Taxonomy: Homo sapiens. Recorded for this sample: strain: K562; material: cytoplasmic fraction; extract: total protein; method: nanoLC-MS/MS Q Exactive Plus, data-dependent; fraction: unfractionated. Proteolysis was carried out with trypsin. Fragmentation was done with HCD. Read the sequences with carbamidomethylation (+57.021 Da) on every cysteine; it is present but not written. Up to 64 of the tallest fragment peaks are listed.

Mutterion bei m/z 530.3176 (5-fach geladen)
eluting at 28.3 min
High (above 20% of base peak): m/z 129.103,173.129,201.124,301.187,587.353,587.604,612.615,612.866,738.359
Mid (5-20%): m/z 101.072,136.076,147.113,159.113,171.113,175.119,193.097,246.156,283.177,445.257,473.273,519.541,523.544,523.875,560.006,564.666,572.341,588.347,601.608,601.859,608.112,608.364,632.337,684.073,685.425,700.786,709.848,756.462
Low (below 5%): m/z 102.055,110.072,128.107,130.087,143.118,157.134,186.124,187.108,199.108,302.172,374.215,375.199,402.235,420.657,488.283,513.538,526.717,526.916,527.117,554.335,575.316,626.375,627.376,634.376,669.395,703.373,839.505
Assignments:
| m/z | ion |
|---|---|
| 147.113 | y_1 +K |
| 301.187 | y_3 +PG |
| 402.235 | y_4 +T |
| 473.273 | y_5 +A |
| 572.341 | y_6 +V |
| 685.425 | y_7 +L |
| 756.462 | y_8 +A |
| 634.376 | y_14^2 |
| 839.505 | y_18^2 |
| 560.006 | y_18^3 |
| 627.376 | y_20^3 +TT |
| 684.073 | y_22^3 +AV |
| 201.124 | b_2 +TV |
| 302.172 | b_3 +T |
| 669.395 | b_7 |
| 129.103 | y_1-H2O |
| 130.087 | y_1-NH3 |
| 186.124 | y_2-H2O |
| 187.108 | y_2-NH3 |
| 283.177 | y_3-H2O |
| 554.335 | y_6-H2O |
| 173.129 | a_2 |
| 526.717 | p-H2O^5 |
| 526.916 | p-NH3^5 |
| 527.117 | p-NH3^5 iso1 |
Suggested sequence: TVTPAKAVTTPGKKGATPGKALVATPGK
ID confidence: 99%
Close rivals: none
Formula: C118H207N33O35
Calculated mass: 2646.5432 Da
Error: +3.2 ppm
Matched intensity: 44%
Cleavages seen: 14 of 27
Order not shown by the fragments: T1-V2, P4-K6, P11-K14, G15-K20, P26-G27